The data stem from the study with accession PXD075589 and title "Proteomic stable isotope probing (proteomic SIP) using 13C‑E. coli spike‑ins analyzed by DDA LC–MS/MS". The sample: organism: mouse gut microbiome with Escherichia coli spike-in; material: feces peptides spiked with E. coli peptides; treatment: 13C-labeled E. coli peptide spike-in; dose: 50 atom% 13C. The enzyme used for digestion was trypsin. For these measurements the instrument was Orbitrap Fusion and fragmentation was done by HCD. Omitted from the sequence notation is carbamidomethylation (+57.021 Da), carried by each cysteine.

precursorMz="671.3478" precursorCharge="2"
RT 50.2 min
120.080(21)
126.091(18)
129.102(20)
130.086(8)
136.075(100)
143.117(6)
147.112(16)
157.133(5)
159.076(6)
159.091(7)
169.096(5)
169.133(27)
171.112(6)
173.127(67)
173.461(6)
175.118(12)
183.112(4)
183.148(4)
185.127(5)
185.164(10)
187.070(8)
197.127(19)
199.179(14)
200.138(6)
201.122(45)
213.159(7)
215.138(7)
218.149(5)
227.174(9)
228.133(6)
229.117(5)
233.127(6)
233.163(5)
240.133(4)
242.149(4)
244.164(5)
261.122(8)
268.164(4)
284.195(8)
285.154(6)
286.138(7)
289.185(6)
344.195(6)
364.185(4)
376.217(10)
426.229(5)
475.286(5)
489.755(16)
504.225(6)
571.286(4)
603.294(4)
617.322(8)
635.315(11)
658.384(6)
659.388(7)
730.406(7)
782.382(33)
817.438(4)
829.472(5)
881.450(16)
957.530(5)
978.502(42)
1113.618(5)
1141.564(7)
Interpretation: SIYPVFCVSAAK [confident]
Calculated mass: 1340.6799 Da
Precursor error: +0.9 ppm
Precursor neutral mass: 1340.681 Da
Identified fragments: immonium Y (136.08), a2 (173.13), b2 (201.12), y9 (978.50), y7 (782.38), internal PV-CO (169.13), immonium F (120.08), y1-H2O (129.10), internal PV (197.13), y9^2 (489.76), y1 (147.11), y8 (881.45), y6 (635.32), y4 (376.22), y1-NH3 (130.09), internal YP (261.12), y10 (1141.56), internal YP-CO (233.13), y2-H2O (200.14), internal PVF (344.20), internal SA (159.08), y3 (289.19), internal PVFC (504.23), y5 (475.29), y2 (218.15), b2-H2O (183.11), internal PVFCV (603.29), b3 (364.19), y10^2 (571.29)